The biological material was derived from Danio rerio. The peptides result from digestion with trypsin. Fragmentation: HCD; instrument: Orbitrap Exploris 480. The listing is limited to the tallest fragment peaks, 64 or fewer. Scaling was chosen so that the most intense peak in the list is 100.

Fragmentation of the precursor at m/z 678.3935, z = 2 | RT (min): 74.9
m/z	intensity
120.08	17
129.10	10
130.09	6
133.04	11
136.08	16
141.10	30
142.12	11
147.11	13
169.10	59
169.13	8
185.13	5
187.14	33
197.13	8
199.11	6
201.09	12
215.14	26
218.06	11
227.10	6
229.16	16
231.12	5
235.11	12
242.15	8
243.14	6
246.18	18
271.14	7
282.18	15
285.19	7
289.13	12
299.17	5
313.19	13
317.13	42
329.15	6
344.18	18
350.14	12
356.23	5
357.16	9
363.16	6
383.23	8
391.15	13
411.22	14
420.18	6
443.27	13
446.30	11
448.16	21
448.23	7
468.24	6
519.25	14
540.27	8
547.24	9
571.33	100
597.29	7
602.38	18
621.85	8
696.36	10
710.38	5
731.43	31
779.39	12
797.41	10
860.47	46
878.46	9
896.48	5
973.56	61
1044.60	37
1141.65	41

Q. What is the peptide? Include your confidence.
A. ITPALEEGVTVVK - 0.99

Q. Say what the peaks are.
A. 147.11: y1, 246.18: y2, 446.30: y4, 602.38: y6, 731.43: y7, 860.47: y8, 973.56: y9, 1044.60: y10, 1141.65: y11, 571.33: y11(2+), 621.85: y12(2+), 215.14: b2, 383.23: b4, 129.10: y1-H2O, 130.09: y1-NH3, 229.16: y2-NH3, 197.13: b2-H2O, 187.14: a2, 141.10: internal PA-CO, 169.10: internal PA, 185.13: internal AL, 199.11: internal TP, 282.18: internal PAL, 411.22: internal PALE, 540.27: internal PALEE, 597.29: internal PALEEG